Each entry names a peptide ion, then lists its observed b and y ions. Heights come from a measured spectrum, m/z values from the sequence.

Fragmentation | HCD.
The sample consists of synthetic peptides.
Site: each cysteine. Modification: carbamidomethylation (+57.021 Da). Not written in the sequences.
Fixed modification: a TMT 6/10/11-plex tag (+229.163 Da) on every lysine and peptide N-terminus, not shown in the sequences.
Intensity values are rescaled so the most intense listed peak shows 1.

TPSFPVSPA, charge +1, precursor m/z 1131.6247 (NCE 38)
Mz=187.1077, rel_int=0.260, assignment=y2
Mz=274.1397, rel_int=0.260, assignment=y3
Mz=331.2179, rel_int=1.000, assignment=b1
Mz=428.2707, rel_int=0.010, assignment=b2
Mz=470.2609, rel_int=0.120, assignment=y5
Mz=515.3027, rel_int=0.630, assignment=b3
Mz=617.3293, rel_int=0.030, assignment=y6
Mz=662.3711, rel_int=0.640, assignment=b4
Mz=759.4238, rel_int=0.100, assignment=b5
Mz=801.4141, rel_int=0.020, assignment=y8
Mz=858.4922, rel_int=0.140, assignment=b6
Mz=945.5243, rel_int=0.090, assignment=b7

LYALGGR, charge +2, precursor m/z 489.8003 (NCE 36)
Mz=175.1190, rel_int=1.000, assignment=y1
Mz=232.1404, rel_int=0.040, assignment=y2
Mz=289.1619, rel_int=0.080, assignment=y3
Mz=343.2543, rel_int=0.490, assignment=b1
Mz=402.2459, rel_int=0.110, assignment=y4
Mz=473.2831, rel_int=0.130, assignment=y5
Mz=506.3176, rel_int=0.410, assignment=b2
Mz=577.3547, rel_int=0.830, assignment=b3
Mz=636.3464, rel_int=0.460, assignment=y6
Mz=690.4388, rel_int=0.280, assignment=b4
Mz=747.4603, rel_int=0.220, assignment=b5
Mz=804.4817, rel_int=0.300, assignment=b6

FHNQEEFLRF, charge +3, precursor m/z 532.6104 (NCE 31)
Mz=166.0863, rel_int=0.100, assignment=y1
Mz=257.6524, rel_int=0.290, assignment=b2^2+
Mz=291.6736, rel_int=0.020, assignment=y4^2+
Mz=314.6739, rel_int=0.570, assignment=b3^2+
Mz=322.1874, rel_int=0.160, assignment=y2
Mz=356.1949, rel_int=0.100, assignment=y5^2+
Mz=377.2386, rel_int=0.390, assignment=b1
Mz=378.7032, rel_int=0.440, assignment=b4^2+
Mz=420.7162, rel_int=0.120, assignment=y6^2+
Mz=435.2714, rel_int=0.270, assignment=y3
Mz=443.2245, rel_int=0.270, assignment=b5^2+
Mz=484.7455, rel_int=0.020, assignment=y7^2+
Mz=507.7458, rel_int=0.200, assignment=b6^2+
Mz=514.2975, rel_int=1.000, assignment=b2
Mz=581.2800, rel_int=0.060, assignment=b7^2+
Mz=582.3398, rel_int=0.650, assignment=y4
Mz=610.2964, rel_int=0.020, assignment=y9^2+
Mz=628.3405, rel_int=0.360, assignment=b3
Mz=711.3824, rel_int=0.990, assignment=y5
Mz=756.3990, rel_int=0.040, assignment=b4
Mz=840.4250, rel_int=0.950, assignment=y6
Mz=885.4417, rel_int=0.030, assignment=b5
Mz=968.4836, rel_int=0.330, assignment=y7
Mz=1082.5265, rel_int=0.110, assignment=y8

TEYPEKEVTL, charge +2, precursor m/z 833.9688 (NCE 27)
Mz=233.1496, rel_int=0.020, assignment=y2
Mz=331.2179, rel_int=0.150, assignment=b1
Mz=460.2605, rel_int=0.370, assignment=b2
Mz=461.2606, rel_int=0.030, assignment=y4
Mz=603.8422, rel_int=0.120, assignment=b6^2+
Mz=604.3422, rel_int=0.060, assignment=y8^2+
Mz=623.3238, rel_int=0.350, assignment=b3
Mz=668.3635, rel_int=0.460, assignment=b7^2+
Mz=668.8635, rel_int=0.160, assignment=y9^2+
Mz=717.8976, rel_int=1.000, assignment=b8^2+
Mz=768.4215, rel_int=0.630, assignment=b9^2+
Mz=818.5185, rel_int=0.150, assignment=y5
Mz=849.4192, rel_int=0.110, assignment=b5
Mz=1044.6139, rel_int=0.250, assignment=y7
Mz=1207.6771, rel_int=0.130, assignment=y8

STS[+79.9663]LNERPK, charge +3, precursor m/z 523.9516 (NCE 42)
Mz=237.1679, rel_int=0.170, assignment=y2^2+
Mz=315.2184, rel_int=0.190, assignment=y3^2+
Mz=317.2022, rel_int=0.140, assignment=b1
Mz=376.2757, rel_int=0.240, assignment=y1
Mz=379.7397, rel_int=0.060, assignment=y4^2+
Mz=418.2499, rel_int=0.050, assignment=b2
Mz=436.7612, rel_int=0.040, assignment=y5^2+
Mz=473.3285, rel_int=1.000, assignment=y2
Mz=493.3032, rel_int=0.110, assignment=y6^2+